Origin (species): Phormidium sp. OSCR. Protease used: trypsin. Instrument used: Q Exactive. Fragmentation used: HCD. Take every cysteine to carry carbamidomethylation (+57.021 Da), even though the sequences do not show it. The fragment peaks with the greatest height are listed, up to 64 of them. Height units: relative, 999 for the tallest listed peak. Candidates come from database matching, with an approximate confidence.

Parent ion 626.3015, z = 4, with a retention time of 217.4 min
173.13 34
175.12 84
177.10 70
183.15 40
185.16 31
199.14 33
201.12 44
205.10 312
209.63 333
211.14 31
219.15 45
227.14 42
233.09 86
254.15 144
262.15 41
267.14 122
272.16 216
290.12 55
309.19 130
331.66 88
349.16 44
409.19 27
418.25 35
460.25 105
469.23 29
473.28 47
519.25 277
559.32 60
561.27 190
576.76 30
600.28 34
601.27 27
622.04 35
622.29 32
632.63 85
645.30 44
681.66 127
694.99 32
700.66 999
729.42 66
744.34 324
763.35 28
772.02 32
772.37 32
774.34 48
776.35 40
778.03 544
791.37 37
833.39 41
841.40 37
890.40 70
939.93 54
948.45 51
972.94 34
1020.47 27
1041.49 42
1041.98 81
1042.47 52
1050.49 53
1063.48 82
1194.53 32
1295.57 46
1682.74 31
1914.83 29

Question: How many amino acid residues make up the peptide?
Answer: The peptide is 21 residues long.

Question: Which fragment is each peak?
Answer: 175.12 -> y1 | 262.15 -> y2 | 418.25 -> y3 | 209.63 -> y3 2+ | 267.14 -> y4 2+ | 331.66 -> y5 2+ | 791.37 -> y6 | 519.25 -> y8 2+ | 576.76 -> y9 2+ | 841.40 -> y13 2+ | 561.27 -> y13 3+ | 948.45 -> y15 2+ | 632.63 -> y15 3+ | 681.66 -> y16 3+ | 1050.49 -> y17 2+ | 700.66 -> y17 3+ | 744.34 -> y18 3+ | 778.03 -> y19 3+ | 272.16 -> b3 | 645.30 -> y5-NH3 | 774.34 -> y6-NH3 | 1020.47 -> y8-NH3 | 776.35 -> y12-NH3 2+ | 890.40 -> y14-NH3 2+ | 939.93 -> y15-NH3 2+ | 1041.49 -> y17-H2O 2+ | 1041.98 -> y17-NH3 2+ | 254.15 -> b3-H2O | 622.04 -> prec-NH3 4+ | 205.10 -> int. TM-CO | 233.09 -> int. TM | 290.12 -> int. TMG | 622.29 -> prec-NH3 4+ M+1

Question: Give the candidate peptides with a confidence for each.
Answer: GITMGFVDLMREDFVEEDRSR - near certain, 99%

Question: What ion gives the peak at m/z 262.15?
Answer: m/z 262.15 is due to y2, that is, the last 2 residues (SR), charge 1+.